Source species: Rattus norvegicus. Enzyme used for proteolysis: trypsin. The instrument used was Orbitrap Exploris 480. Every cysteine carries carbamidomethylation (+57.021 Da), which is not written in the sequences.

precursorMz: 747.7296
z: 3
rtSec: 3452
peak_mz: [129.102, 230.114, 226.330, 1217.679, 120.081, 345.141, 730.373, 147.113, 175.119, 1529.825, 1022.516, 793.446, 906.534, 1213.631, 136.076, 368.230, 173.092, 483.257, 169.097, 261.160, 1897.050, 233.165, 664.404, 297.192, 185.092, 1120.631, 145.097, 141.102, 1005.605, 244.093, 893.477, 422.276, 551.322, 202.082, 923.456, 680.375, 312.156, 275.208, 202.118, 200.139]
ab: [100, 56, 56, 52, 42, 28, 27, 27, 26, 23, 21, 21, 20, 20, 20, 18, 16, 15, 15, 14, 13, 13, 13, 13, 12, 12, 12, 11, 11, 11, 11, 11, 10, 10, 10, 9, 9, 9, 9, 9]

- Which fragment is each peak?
  147.113 is y1+ +K; 275.208 is y2+ +K; 422.276 is y3+ +F; 551.322 is y4+ +E; 664.404 is y5+ +I; 793.446 is y6+ +E; 906.534 is y7+ +L; 1005.605 is y8+ +V; 1120.631 is y9+ +D; 1217.679 is y10+ +P; 1529.825 is y13+ +PNT; 1897.050 is y17+; 230.114 is b2+ +TQ; 345.141 is b3+ +D; 923.456 is b9+; 129.102 is y1-H2O+; 202.118 is a2+; 141.102 is int PA-CO; 169.097 is int PA; 200.139 is int AK; 244.093 is int QD; 297.192 is int PAK; 312.156 is int PDV; 368.230 is int PAKA; 120.081 is imm. F

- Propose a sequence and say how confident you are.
  TQDPAKAPNTPDVLEIEFKK
Match probability: 99%
Also possible: -

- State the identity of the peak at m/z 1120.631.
  The peak at m/z 1120.631 is y9+: the last 9 residues (DVLEIEFKK), charge 1+.

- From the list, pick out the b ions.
  b2, b3 and b9.

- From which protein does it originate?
  Argininosuccinate synthase (Ass1, P09034), residues 210 to 229.